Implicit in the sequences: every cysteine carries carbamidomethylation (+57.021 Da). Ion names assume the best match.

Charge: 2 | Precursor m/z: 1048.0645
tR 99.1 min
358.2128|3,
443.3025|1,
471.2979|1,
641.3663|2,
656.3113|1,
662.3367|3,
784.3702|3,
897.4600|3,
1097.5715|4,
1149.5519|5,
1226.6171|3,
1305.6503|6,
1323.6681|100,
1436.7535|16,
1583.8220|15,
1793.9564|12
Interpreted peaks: 656.31 = y5 | 784.37 = y7 | 897.46 = y8 | 1097.57 = y10 | 1226.62 = y11 | 1323.67 = y12 | 662.34 = y12++ | 1436.75 = y13 | 1583.82 = y14 | 1793.96 = y16 | 1305.65 = y12-H2O | 641.37 = b6-H2O | 358.21 = PIF internal | 471.30 = IPIF internal
Top hit: TSIPIFLPEVTIGAHQTDR
Match confidence: 99%
PTMs: none; Molecular formula: C94H151N25O29; Theoretical neutral mass: 2094.1110 Da; Explained intensity: 97%; From protein: NADH dehydrogenase [ubiquinone] 1 alpha subcomplex subunit 10, mitochondrial (NDUFA10, O95299); Location: 308-326; Precursor neutral mass: 2094.114 Da; Specificity: one end was not made by the enzyme

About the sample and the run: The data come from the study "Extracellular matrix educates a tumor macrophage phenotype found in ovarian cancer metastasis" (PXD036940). Origin (species): Homo sapiens. The sample: clinical group: ovarian cancer metastasis; extract: ECM enrichment, urea solubilization, trypsin digest. The digestion used trypsin. Mass spectrometer used: Q Exactive.